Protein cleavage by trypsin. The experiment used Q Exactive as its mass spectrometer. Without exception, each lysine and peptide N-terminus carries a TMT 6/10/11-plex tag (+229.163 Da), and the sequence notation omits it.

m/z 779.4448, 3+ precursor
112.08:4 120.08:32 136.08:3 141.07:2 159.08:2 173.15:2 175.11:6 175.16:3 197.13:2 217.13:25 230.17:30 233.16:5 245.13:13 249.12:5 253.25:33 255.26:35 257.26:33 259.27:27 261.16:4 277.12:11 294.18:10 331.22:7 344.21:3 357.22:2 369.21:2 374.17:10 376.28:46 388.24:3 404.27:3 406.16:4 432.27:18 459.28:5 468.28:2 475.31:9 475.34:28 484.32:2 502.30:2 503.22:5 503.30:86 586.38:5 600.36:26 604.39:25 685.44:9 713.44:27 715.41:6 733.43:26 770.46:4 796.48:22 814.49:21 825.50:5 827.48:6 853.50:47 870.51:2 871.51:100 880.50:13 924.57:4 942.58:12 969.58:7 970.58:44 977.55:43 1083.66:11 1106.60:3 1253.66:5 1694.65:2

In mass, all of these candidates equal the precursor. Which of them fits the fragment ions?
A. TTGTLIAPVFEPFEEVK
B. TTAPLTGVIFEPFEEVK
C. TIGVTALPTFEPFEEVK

B: TTAPLTGVIFEPFEEVK. Matching the b and y ions to the spectrum gives 11 for A, 17 for B and 10 for C.

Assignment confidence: secure
Peak assignments: immonium F = 120.08; internal TG-H2O = 141.07; internal TG = 159.08; internal PF-CO = 217.13; tag ion = 230.17; internal IF-CO = 233.16; internal PF = 245.13; internal FE-CO = 249.12; internal IF = 261.16; internal FE = 277.12; y3-NH3²⁺ = 294.18; b1 = 331.22; internal PLTG = 369.21; internal FEP = 374.17; y1 = 376.28; a2 = 404.27; internal FEE = 406.16; b2 = 432.27; internal PLTGV = 468.28; a3 = 475.31; y2 = 475.34; b3 = 503.30; y3-H2O = 586.38; b4 = 600.36; y3 = 604.39; a5 = 685.44; b5 = 713.44; y4-H2O = 715.41; y4 = 733.43; b6-H2O = 796.48; b6 = 814.49; b7-H2O = 853.50; b7 = 871.51; y5 = 880.50; a8 = 942.58; b8 = 970.58; y6 = 977.55; b9 = 1083.66; y7 = 1106.60; y8 = 1253.66